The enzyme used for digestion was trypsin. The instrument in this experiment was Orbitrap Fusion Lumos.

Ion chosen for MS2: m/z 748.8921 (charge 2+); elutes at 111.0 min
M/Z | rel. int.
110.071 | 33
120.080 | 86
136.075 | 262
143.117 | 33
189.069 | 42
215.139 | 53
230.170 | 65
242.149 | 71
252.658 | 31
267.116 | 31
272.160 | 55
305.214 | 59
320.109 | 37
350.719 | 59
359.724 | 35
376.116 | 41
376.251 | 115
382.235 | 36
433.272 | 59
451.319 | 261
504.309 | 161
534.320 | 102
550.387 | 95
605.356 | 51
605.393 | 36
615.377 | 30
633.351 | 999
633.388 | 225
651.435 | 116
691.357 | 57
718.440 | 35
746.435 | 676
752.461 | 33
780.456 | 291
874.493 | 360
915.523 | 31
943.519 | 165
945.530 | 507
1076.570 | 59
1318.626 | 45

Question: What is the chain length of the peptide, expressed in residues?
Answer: 11 amino acid residues.

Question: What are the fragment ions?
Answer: internal-MG = 189.07; y2-H2O = 215.14; internal-LQ = 242.15; y3-H2O = 272.16; whole tag = 305.21; internal-MMG = 320.11; b1 = 376.25; b2 = 504.31; a3 = 605.36; b3 = 633.35; a4 = 718.44; b4 = 746.44; b5 = 874.49; b6 = 945.53; b7 = 1076.57

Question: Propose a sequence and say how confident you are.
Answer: (tmtpro)-AQELQAMMGLT, 0.99
Looks chimeric with: (tmtpro)-QTVFYMEDYLTVK(tmtpro) (3+, m/z 749.07): y1 = 451.32; b2 = 534.32; y2 = 550.39; b3 = 633.39; y3 = 651.44; b4 = 780.46; b5 = 943.52; b8 = 1318.63